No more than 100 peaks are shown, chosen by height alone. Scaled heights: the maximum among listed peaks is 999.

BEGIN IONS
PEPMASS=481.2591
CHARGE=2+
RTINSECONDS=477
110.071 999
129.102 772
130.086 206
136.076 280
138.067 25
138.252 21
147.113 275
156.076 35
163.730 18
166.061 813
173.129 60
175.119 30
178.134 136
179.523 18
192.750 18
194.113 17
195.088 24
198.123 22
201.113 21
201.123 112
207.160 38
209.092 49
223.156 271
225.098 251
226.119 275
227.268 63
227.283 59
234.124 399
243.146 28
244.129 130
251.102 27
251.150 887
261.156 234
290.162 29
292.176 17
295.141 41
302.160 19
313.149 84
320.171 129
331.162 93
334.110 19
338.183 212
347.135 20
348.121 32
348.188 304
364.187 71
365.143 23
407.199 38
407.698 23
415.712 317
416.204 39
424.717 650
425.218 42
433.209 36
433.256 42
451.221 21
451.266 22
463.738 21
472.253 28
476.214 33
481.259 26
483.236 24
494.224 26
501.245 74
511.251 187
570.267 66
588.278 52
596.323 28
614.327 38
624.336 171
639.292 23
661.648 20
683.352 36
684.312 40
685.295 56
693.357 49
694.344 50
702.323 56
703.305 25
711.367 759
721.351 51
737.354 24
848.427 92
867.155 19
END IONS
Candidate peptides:
  IHSLYSNK (99%)
Mods: none; Theoretical neutral mass: 960.5029 Da; Precursor error: +0.8 ppm; Share of listed intensity explained: 73%; Bond coverage: 7 of 7; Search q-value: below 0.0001; Precursor neutral mass: 960.504 Da; Order not shown by the fragments: none
Annotated peaks:
y1: 147.113
y2: 261.156
y3: 348.188
y4: 511.251
y5: 624.336
y6: 711.367
y7: 848.427
y7^2+: 424.717
b2: 251.150
b3: 338.183
b4: 451.266
b5: 614.327
y1-18: 129.102
y1-17: 130.086
y2-18: 243.146
y2-17: 244.129
y3-17: 331.162
y4-17: 494.224
y6-18: 693.357
y6-17: 694.344
y7-18^2+: 415.712
y7-17^2+: 416.204
b3-18: 320.171
b4-18: 433.256
b5-18: 596.323
b6-18: 683.352
a2: 223.156
prec-18^2+: 472.253
prec^2+: 481.259
internal SL-28: 173.129
internal SL: 201.123
internal HS: 225.098
internal YS: 251.102
internal YSN-18: 347.135
internal SLY: 364.187
internal YSN: 365.143
internal SLYS: 451.221
internal HSLY: 501.245
immonium H: 110.071
immonium Y: 136.076
y7^2+ isotope: 425.218

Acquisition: Protein cleavage by trypsin. Tandem mass spectra were obtained by HCD.